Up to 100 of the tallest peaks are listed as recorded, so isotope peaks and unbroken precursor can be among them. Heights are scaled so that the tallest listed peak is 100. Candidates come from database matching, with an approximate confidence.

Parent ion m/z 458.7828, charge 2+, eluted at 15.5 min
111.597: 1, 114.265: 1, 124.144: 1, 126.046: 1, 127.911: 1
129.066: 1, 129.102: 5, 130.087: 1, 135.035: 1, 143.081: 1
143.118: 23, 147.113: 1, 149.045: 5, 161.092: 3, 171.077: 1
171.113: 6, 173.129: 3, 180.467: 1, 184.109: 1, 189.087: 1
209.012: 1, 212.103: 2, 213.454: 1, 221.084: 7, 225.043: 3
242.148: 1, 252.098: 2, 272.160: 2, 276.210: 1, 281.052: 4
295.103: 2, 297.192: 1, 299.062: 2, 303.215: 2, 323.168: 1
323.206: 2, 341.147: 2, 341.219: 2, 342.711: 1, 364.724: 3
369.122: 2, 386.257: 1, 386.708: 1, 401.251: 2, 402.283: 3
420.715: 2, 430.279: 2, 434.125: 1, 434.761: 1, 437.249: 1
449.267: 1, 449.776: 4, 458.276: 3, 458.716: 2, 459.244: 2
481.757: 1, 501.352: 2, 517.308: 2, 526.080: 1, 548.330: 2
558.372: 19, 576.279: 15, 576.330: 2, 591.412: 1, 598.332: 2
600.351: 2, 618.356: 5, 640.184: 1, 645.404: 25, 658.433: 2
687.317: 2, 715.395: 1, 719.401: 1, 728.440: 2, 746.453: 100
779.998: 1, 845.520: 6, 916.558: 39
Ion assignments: 147.11 is y1 +K | 303.22 is y2 +R | 402.28 is y3 +V | 501.35 is y4 +V | 558.37 is y5 +G | 645.40 is y6 +S | 323.21 is y6++ | 746.45 is y7 +T | 845.52 is y8 +V | 171.11 is b2 +AV | 272.16 is b3 +T | 129.10 is y1-H2O | 130.09 is y1-NH3 | 728.44 is y7-H2O | 364.72 is y7-H2O++ | 143.12 is a2 | 449.78 is precursor-H2O++ | 916.56 is precursor | 161.09 is int TS-CO | 171.08 is int TS-H2O | 189.09 is int TS
Best candidate: AVTSGVVRK
Conf.: 0.99
Mods: none; Chemical formula: C39H73N13O12; Monoisotopic mass: 915.5502 Da; Intensity explained: 69%; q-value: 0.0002; Protein: Gamma-synuclein (SNCG, O76070); Species: Homo sapiens; Neutral mass: 915.551 Da

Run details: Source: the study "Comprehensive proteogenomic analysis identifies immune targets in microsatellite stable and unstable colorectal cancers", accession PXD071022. Material from Homo sapiens was analysed. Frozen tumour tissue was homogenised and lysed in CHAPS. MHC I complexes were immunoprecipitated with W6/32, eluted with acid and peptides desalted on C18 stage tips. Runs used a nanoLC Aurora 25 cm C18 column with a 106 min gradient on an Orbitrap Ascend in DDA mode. The sample: material: primary tumor tissue (colon); clinical group: gastrointestinal stromal tumor; extract: HLA class I peptides (W6/32 immunoprecipitation). Digestion enzyme: none used. MS instrument: Orbitrap Ascend.